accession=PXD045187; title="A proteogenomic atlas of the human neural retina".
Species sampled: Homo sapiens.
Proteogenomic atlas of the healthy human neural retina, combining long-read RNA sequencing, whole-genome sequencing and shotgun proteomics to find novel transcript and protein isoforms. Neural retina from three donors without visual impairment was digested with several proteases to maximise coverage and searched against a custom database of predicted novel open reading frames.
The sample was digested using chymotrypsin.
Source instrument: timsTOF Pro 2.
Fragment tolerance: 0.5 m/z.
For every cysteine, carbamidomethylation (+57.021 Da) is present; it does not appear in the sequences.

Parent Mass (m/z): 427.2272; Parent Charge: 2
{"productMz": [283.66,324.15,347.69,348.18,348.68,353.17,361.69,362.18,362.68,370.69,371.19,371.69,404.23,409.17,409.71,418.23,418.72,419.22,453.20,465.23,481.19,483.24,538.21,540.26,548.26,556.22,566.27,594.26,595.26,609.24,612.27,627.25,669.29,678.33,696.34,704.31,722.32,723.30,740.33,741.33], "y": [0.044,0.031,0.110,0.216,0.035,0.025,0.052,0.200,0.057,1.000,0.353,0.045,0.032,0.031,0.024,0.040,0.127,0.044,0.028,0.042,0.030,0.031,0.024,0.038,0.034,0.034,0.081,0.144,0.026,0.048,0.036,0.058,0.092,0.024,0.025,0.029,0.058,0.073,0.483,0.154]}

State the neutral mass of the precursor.
The calculation (m/z − 1.00728) × 2 returns 852.440 Da.

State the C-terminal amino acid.
Histidine (H)

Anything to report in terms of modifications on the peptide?
No modifications to list.

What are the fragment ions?
371.19: y3 +SQH, 612.27: y5 +QI, 740.33: y6 +Q, 370.69: y6²⁺, 483.24: b4, 594.26: y5-H2O, 722.32: y6-H2O, 723.30: y6-NH3, 465.23: b4-H2O, 741.33: y6 isotope

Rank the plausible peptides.
LQQISQH - 98%

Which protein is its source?
UV excision repair protein RAD23 homolog B (RAD23B, P54727), residues 314 to 320.

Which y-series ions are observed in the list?
y3, y5 and y6.